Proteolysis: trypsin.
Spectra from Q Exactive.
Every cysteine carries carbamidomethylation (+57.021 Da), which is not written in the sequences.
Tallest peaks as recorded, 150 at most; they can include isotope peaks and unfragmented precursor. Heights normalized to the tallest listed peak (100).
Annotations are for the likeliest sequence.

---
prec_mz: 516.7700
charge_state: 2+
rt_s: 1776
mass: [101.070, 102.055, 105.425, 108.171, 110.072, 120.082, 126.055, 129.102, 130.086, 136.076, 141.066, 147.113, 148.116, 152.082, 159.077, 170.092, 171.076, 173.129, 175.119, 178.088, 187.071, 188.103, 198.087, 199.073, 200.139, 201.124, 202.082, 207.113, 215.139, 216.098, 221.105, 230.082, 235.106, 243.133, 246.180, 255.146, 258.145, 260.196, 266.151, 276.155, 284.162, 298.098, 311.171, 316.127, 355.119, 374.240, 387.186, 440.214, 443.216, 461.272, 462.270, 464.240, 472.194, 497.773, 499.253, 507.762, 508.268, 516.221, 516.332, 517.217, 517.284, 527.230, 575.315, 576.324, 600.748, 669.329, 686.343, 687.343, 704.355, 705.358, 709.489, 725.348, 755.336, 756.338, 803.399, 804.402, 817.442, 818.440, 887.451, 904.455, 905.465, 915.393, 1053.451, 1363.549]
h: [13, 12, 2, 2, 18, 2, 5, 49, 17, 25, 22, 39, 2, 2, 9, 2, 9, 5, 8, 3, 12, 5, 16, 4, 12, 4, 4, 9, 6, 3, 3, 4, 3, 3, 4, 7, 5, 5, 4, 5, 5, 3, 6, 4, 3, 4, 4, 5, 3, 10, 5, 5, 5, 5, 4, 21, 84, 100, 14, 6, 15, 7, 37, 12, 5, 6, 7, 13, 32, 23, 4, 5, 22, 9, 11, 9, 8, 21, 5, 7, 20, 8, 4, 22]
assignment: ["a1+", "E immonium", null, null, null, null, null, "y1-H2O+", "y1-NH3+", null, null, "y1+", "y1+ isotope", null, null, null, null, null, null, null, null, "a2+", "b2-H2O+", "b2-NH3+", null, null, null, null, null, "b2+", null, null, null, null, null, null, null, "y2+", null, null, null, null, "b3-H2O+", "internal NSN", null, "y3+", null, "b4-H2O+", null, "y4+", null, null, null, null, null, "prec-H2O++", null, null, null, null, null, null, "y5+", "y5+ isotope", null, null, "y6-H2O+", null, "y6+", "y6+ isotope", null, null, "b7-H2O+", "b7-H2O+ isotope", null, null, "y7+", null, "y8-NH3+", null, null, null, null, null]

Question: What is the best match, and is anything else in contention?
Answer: QSIENSNLK (0.99)

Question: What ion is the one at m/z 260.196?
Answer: At m/z 260.196: y2+, corresponding to the last 2 residues (LK), charge 1+.

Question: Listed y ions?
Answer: y1, y2, y3, y4, y5, y6 and y7.

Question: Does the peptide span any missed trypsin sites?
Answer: None.